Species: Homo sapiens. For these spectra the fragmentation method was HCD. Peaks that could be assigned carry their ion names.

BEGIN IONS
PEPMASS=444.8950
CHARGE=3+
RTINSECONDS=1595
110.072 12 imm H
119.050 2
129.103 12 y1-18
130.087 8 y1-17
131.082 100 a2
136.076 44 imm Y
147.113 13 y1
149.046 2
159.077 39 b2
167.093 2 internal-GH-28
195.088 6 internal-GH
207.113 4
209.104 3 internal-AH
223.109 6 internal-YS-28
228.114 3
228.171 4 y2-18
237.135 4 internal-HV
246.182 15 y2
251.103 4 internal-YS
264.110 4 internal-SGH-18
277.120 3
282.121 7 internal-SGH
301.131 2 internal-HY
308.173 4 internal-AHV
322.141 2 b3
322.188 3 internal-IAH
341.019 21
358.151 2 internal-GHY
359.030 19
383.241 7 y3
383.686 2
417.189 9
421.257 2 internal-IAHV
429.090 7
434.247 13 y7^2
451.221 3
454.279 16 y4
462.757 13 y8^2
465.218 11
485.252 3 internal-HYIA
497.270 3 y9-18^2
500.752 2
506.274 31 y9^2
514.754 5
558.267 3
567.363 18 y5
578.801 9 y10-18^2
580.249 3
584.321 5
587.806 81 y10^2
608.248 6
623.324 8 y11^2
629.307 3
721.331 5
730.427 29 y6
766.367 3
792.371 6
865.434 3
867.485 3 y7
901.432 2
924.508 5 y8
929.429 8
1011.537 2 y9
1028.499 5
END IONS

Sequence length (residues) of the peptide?
The peptide has 12 residues.

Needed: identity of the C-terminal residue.
Lysine [K].

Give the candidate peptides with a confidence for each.
1. SAYSGHYIAHVK, 99%

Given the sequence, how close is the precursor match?
The calculated m/z is 444.8947, so the error is +0.7 ppm.

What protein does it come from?
Ubiquitin carboxyl-terminal hydrolase 48 (USP48, Q86UV5), residues 348 to 359.